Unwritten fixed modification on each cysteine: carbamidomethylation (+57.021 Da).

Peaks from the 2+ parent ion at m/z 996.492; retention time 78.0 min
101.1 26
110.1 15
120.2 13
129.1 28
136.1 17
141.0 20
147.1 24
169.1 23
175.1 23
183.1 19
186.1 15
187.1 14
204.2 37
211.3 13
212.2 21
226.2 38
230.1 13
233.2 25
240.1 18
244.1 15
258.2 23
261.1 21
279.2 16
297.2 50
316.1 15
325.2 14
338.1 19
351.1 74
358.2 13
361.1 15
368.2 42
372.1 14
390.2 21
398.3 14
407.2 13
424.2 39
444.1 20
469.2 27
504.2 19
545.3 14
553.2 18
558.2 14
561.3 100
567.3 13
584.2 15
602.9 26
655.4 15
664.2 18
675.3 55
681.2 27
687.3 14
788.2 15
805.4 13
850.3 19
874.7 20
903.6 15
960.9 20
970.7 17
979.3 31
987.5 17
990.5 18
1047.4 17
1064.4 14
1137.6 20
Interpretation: APQATGESLDM[Dioxidation]AINPIFGK
Confidence in the match: likely
Lower-ranked matches: none found
Annotation:
129.1,y1-18
141.0,a2
147.1,y1
169.1,b2
186.1,y2-18
204.2,y2
279.2,b3-18
297.2,b3
351.1,y3 or b4-17
368.2,b4
469.2,b5
561.3,y5
655.4,b7
675.3,y6
987.5,parent-18^2
1137.6,y10

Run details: Organism of origin: Salmonella phage SPN3US. Conditions of this sample: material: cells; medium: M9CA medium with glucose. The protease used was trypsin. Analysis was carried out on Orbitrap Fusion Lumos. MS2 resolution: low (0.5 m/z tolerance).